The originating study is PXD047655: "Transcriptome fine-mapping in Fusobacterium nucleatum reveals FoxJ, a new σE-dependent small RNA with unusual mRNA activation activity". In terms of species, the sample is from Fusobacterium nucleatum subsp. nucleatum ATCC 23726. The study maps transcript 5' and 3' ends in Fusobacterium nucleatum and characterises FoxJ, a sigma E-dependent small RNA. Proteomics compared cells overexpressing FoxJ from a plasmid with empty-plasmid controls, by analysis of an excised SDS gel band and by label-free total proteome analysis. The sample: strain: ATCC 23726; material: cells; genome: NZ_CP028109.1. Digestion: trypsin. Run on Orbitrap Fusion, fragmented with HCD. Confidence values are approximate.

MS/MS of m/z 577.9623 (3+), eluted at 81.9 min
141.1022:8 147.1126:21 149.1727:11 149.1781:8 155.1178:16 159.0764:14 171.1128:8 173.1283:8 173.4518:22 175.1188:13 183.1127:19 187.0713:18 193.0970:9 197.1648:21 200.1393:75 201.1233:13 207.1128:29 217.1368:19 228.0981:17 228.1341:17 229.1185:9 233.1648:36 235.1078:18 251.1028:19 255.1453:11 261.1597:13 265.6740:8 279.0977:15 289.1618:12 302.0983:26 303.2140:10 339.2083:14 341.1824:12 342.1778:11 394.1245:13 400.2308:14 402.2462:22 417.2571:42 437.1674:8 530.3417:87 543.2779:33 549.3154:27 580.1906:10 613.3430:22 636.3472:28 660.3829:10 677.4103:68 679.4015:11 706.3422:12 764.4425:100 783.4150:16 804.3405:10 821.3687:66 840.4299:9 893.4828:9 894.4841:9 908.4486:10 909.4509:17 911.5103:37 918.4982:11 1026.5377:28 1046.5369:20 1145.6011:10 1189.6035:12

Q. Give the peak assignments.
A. y1 147.1126, y2 303.2140, y3 417.2571, y4 530.3417, y4²⁺ 265.6740, y5 677.4103, y5²⁺ 339.2083, y6 764.4425, y7 911.5103, y8 1026.5377, y9 1189.6035, b5 543.2779, b6 706.3422, b7 821.3687, y3-NH3 400.2308, y5-NH3 660.3829, y7-NH3 894.4841, b3-H2O²⁺ 141.1022, b7-NH3 804.3405, GE-CO internal 159.0764, IG internal 171.1128, GE internal 187.0713, LN-CO internal 200.1393, FS-CO internal 207.1128, LN internal 228.1341, FL-CO internal 233.1648, FS internal 235.1078, DY-CO internal 251.1028, FL internal 261.1597, DY internal 279.0977, GED internal 302.0983, DYD internal 394.1245

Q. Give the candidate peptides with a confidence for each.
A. KIGEDYDFSFLNRK
ID confidence: 99%

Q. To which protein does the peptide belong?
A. Arginine--tRNA ligase (argS, Q8RG14), residues 100 to 113.